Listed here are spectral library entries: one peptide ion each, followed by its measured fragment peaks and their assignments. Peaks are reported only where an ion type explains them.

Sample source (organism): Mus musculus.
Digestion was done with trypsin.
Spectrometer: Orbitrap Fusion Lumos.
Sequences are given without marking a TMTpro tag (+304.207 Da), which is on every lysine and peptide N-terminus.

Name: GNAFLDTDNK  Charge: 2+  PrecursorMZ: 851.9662
	305.214  955 <cleaved tag>
	451.319  1000 <y1>
	476.279  329 <b2>
	519.322  331 <a3>
	547.315  310 <b3>
	565.362  535 <y2>
	694.385  428 <b4>
	781.436  361 <y4>
	896.461  359 <y5>
	922.494  331 <b6>
	1009.552  158 <y6>
Posterior probability: 99%